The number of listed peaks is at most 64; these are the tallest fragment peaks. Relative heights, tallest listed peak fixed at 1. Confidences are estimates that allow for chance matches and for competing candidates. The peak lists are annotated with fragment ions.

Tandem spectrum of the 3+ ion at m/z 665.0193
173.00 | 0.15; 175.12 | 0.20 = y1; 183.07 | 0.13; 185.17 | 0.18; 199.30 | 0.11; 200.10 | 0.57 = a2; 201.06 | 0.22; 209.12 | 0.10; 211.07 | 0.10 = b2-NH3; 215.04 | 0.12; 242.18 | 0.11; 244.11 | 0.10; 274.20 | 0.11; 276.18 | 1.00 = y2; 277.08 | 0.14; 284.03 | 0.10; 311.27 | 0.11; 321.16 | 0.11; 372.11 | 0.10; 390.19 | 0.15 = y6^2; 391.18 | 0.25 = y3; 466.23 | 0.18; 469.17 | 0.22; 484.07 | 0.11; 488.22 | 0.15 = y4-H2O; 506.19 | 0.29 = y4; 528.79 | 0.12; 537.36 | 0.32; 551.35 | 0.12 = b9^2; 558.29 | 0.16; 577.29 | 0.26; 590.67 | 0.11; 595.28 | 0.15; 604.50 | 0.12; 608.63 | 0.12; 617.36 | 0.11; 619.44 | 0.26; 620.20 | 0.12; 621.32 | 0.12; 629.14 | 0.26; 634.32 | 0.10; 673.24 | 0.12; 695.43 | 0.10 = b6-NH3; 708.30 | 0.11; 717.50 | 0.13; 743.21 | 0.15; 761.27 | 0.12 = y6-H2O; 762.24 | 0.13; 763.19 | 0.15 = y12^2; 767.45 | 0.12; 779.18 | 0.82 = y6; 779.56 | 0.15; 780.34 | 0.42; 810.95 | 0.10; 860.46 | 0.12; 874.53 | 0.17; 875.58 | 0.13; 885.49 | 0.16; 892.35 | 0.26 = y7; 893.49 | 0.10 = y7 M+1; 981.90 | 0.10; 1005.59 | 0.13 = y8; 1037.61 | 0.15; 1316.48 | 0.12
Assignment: NLKLKDFELLC[Carbamidomethyl]LDDTR
Posterior probability: 99%
Not ruled out: none in contention
Calculated mass: 1992.0350 Da
Mass error: +0.5 ppm
Backbone bonds with an ion: 8 of 15
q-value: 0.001
Order not shown by the fragments: N1-L4, K5-E8, C11-L12

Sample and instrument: The sample was sourced from Mus musculus. The digest was prepared with trypsin. MS2 resolution: low (0.5 m/z tolerance).